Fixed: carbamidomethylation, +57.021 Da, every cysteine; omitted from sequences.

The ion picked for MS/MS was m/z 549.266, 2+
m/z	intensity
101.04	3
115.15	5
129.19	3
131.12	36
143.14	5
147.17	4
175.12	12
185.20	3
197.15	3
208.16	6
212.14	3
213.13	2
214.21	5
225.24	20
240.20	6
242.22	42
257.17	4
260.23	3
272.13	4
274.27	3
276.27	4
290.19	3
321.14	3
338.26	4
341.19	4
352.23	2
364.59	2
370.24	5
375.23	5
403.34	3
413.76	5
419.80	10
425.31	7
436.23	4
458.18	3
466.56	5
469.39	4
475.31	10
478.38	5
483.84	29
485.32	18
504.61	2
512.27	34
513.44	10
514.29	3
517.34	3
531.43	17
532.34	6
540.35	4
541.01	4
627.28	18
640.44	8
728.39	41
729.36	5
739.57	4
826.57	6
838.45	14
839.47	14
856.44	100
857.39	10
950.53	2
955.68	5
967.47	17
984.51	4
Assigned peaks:
- 175.12: y1
- 338.26: y2
- 425.31: y3
- 512.27: y4
- 627.28: y5
- 728.39: y6
- 856.44: y7
- 984.51: y8
- 242.22: b2
- 370.24: b3
- 321.14: y2-NH3
- 838.45: y7-H2O
- 419.80: y7-H2O++
- 967.47: y8-NH3
- 483.84: y8-H2O++
- 225.24: b2-NH3
- 352.23: b3-H2O
- 214.21: a2
- 540.35: precursor-H2O++
- 513.44: y4 isotope
- 729.36: y6 isotope
- 857.39: y7 isotope
Likeliest peptide: LQQTDSSYR
Posterior probability: 99%
PTMs: none
Elemental formula: C45H72N14O18
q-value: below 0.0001

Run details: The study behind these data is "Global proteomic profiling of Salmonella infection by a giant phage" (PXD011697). The sample originates from Salmonella phage SPN3US. Conditions of this sample: material: cells; medium: M9CA medium with glucose. Proteins were digested with trypsin. Source instrument: Orbitrap Fusion Lumos. Low-resolution MS/MS; allow 0.5 m/z on fragment masses.